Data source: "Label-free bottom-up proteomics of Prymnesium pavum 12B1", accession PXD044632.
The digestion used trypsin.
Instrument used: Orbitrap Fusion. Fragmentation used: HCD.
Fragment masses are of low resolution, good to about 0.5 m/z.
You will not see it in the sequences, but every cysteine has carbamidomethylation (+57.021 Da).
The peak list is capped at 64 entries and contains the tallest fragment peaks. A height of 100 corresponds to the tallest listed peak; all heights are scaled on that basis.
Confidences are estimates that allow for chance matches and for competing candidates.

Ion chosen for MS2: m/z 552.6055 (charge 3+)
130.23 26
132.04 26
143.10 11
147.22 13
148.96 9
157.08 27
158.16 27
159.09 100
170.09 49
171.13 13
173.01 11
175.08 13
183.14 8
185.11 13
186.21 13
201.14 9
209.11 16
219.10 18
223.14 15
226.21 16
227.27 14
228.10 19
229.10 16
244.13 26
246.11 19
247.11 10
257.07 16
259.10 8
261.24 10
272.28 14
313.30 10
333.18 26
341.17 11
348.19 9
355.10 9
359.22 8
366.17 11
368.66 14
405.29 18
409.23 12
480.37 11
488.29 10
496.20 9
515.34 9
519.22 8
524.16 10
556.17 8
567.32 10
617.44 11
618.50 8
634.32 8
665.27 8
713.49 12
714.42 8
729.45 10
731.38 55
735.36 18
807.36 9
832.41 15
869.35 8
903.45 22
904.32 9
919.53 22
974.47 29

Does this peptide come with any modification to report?
No, none to report.

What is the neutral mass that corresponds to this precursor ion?
1654.795 Da, from (m/z − 1.00728) × 3.

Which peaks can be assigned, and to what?
- y1 +K, 147.22
- y2 +N, 261.24
- y3 +S, 348.19
- y4 +G, 405.29
- y6 +TQ, 634.32
- y7 +P, 731.38
- y8 +T, 832.41
- y9 +A, 903.45
- y10 +A, 974.47
- y2-NH3, 244.13
- b6-NH3, 665.27
- a2, 246.11
- y15^2 or b7-H2O, 735.36
- immonium W, 159.09
- y9 isotope, 904.32

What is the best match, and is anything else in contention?
WSASLHAATPTQGSNK
Estimated confidence: 99%